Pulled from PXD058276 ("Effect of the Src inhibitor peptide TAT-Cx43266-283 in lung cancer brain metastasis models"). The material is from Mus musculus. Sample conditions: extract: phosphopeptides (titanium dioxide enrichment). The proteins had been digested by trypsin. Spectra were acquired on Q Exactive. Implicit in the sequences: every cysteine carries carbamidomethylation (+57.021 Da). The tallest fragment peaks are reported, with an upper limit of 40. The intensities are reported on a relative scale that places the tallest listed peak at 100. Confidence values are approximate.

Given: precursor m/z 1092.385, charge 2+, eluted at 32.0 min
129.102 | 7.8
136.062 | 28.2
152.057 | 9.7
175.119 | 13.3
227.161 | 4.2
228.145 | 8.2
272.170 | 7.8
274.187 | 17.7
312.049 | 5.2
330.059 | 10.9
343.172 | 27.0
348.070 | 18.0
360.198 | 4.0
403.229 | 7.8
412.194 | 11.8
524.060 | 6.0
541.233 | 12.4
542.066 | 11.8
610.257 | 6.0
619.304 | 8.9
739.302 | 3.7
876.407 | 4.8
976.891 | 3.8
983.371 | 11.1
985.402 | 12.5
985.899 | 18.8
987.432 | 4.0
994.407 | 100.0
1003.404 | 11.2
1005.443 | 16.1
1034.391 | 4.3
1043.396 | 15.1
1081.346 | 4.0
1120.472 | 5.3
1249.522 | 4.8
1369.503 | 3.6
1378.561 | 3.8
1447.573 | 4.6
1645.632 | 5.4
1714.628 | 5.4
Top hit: RADS[Phospho]ES[Phospho]EEDEQESEEVR
Reliability: very high, 99%
Modified residues: phosphorylation on S4 and phosphorylation on S6; Monoisotopic mass: 2182.7577 Da; Intensity explained: 36%; Backbone bonds with an ion: 11 of 16; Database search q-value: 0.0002; From protein: Splicing factor C9orf78 homolog (Q3TQI7); Taxon: Mus musculus; Measured neutral mass: 2182.755 Da
Ions assigned: 343.17 = b3, 274.19 = y2, 1005.44 = y8, 1043.40 = precursor-H3PO4++, 175.12 = y1, 541.23 = b5-H3PO4, 412.19 = b4-H3PO4, 619.30 = y5, 228.15 = b2, 403.23 = y3, 1120.47 = y9, 1249.52 = y10, 876.41 = y7, 1447.57 = y12-H3PO4, 987.43 = y8-H2O, 1081.35 = b9-H3PO4, 1378.56 = y11